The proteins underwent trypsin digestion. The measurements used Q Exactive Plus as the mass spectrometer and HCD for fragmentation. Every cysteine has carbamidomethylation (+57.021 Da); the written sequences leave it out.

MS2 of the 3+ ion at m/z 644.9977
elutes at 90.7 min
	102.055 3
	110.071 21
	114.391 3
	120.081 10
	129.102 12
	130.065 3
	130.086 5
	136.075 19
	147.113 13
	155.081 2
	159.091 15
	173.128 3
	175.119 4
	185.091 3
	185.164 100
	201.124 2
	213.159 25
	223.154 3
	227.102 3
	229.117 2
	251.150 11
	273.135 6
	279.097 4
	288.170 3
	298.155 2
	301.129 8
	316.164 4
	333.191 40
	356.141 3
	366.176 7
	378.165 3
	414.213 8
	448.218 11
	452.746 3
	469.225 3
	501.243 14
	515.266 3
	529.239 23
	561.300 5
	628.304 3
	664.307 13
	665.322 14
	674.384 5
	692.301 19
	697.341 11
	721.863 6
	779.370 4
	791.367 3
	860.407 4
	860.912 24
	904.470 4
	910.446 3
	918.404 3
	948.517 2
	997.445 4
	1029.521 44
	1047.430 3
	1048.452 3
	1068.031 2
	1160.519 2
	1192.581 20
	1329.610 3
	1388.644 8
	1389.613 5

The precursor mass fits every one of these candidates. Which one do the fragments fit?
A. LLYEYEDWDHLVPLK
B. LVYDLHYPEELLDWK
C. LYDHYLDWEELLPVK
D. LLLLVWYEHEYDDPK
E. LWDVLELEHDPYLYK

B; LVYDLHYPEELLDWK. Matched b and y fragment ions: 2 for A, 14 for B, 4 for C, 2 for D and 2 for E.

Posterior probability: 99%
Labelled peaks:
102.06	Imm-E
110.07	Imm-H
129.10	y(1)-H2O
130.09	y(1)-NH3
136.08	Imm-Y
147.11	y(1)
159.09	Imm-W
185.16	a(2)
201.12	int. DL-CO
213.16	b(2)
223.15	int. LH-CO
227.10	int. PE
229.12	int. DL
251.15	int. LH
273.14	int. HY-CO
279.10	int. YD
301.13	int. HY
316.16	y(2)-NH3
333.19	y(2)
356.14	int. PEE
366.18	int. DLH
378.17	int. VYD
414.21	int. LHY
448.22	y(3)
469.23	int. PEEL
515.27	y(8) 2+
529.24	int. YDLH
561.30	y(4)
665.32	y(10) 2+
674.38	y(5)
697.34	int. PEELLD
721.86	y(11) 2+
779.37	y(12) 2+
860.91	y(13) 2+
910.45	y(14) 2+
1029.52	y(8)
1192.58	y(9)